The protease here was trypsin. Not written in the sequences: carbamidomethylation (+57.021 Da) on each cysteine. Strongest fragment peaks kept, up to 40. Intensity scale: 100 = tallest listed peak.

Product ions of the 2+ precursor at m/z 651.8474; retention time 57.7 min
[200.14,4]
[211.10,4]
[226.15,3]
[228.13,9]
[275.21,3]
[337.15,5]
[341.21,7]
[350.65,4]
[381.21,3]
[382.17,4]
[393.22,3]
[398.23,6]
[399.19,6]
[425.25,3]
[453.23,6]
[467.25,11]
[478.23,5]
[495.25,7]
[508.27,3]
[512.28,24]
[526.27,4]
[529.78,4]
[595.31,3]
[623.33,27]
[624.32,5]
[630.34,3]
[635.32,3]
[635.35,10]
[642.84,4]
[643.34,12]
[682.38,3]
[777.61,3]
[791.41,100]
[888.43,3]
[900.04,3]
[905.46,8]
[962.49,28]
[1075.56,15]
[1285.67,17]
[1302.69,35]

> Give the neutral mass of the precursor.
M = (m/z − 1.00728) × 2 = 1301.680 Da.

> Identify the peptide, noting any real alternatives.
LNIGNPAPFGFR
Confidence: very strong, 99%

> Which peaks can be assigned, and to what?
526.27: y4; 623.33: y5; 791.41: y7; 905.46: y8; 453.23: y8^2; 962.49: y9; 1075.56: y10; 595.31: y11^2; 228.13: b2; 341.21: b3; 398.23: b4; 512.28: b5; 888.43: y8-NH3; 529.78: y10-NH3^2; 381.21: b4-NH3; 495.25: b5-NH3; 200.14: a2; 642.84: precursor-H2O^2; 643.34: precursor-NH3^2; 1302.69: precursor; 399.19: int NIGN

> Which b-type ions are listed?
b2, b3, b4 and b5.